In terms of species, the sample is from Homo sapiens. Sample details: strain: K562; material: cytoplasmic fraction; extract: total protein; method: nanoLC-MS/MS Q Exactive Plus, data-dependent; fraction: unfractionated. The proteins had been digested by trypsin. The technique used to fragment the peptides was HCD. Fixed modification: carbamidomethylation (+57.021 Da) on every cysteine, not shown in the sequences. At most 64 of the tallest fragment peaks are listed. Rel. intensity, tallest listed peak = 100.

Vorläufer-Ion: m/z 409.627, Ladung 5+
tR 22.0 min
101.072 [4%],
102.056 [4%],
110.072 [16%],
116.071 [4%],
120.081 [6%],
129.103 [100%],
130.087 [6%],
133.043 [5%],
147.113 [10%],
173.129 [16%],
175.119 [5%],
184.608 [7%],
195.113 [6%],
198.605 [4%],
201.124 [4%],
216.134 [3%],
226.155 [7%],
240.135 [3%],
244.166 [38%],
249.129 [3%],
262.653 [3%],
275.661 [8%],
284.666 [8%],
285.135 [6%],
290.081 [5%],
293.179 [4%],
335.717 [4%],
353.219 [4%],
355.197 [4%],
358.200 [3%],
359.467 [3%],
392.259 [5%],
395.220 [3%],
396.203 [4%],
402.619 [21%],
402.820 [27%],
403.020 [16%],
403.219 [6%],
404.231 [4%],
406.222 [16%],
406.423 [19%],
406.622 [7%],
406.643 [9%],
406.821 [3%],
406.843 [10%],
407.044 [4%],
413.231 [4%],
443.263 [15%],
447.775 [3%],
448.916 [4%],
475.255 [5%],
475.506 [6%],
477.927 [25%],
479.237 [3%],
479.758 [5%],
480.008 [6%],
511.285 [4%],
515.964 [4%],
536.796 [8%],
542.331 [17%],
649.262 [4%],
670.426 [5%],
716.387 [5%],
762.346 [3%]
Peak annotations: 147.113 = y1 +K | 244.166 = y2 +P | 443.263 = y4 +AQ | 542.331 = y5 +V | 670.426 = y6 +K | 335.717 = y6++ | 392.259 = y7++ +I | 536.796 = y9++ +CE | 358.200 = y9+++ | 448.916 = y12+++ +GSK | 716.387 = y13++ +S | 477.927 = y13+++ | 413.231 = b3 +KFH | 129.103 = y1-H2O | 130.087 = y1-NH3 | 226.155 = y2-H2O | 355.197 = y3-NH3 | 447.775 = y8-H2O++ | 395.220 = b3-H2O | 396.203 = b3-NH3 | 198.605 = b3-NH3++ | 249.129 = b4-NH3++ | 406.222 = precursor-NH3^5 | 101.072 = imm. Q | 102.056 = imm. E | 110.072 = imm. H | 120.081 = imm. F | 133.043 = imm. C(cam) | 406.423 = precursor-NH3^5 isotope | 406.622 = precursor-NH3^5 2nd isotope | 406.821 = precursor-NH3^5 3rd isotope
Assignment: KFHTVSGSKCEIKVAQPK
Confidence: very strong, 99%
PTMs: only the fixed ones
Molecular formula: C90H150N26O26S
Calculated mass: 2043.0935 Da
Bond coverage: 10 of 17
Source protein: Heterogeneous nuclear ribonucleoprotein A/B (HNRNPAB, Q99729)
Taxon: Homo sapiens
Precursor neutral mass: 2043.099 Da
Stretches of unproven order: K1-H3, T4-V5, G7-K9, C10-E11, A15-Q16